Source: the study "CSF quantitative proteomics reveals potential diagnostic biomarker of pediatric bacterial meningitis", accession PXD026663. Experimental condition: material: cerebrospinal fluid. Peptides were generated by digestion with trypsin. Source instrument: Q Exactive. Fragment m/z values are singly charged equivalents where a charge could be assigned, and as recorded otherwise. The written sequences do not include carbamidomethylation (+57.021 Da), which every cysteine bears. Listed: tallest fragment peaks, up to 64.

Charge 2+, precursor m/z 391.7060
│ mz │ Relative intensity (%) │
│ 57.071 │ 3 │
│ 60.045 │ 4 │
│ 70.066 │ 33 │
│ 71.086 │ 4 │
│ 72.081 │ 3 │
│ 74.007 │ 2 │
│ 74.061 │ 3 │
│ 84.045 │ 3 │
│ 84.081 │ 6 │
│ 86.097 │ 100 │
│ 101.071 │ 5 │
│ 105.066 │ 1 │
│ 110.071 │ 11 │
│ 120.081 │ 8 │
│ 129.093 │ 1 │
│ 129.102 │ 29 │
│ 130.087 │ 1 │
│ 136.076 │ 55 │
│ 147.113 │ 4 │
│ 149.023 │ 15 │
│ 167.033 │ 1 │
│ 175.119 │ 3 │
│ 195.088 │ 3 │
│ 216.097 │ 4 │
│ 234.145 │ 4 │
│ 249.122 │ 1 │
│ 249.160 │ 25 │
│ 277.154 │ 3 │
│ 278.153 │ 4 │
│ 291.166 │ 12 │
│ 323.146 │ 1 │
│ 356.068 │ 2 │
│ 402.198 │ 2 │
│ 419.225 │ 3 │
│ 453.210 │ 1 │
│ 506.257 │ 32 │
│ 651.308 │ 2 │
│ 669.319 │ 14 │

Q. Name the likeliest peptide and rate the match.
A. LYSQGSK
Conf.: 99%

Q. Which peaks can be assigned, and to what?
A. 147.113 is y1, 234.145 is y2, 291.166 is y3, 419.225 is y4, 506.257 is y5, 669.319 is y6, 277.154 is b2, 129.102 is y1-18, 130.087 is y1-17, 402.198 is y4-17, 651.308 is y6-18, 249.160 is a2, 216.097 is internal SQ, 60.045 is imm(S), 84.045 is imm(Q-17), 84.081 is imm(K-17), 86.097 is imm(L/I), 101.071 is imm(Q), 136.076 is imm(Y)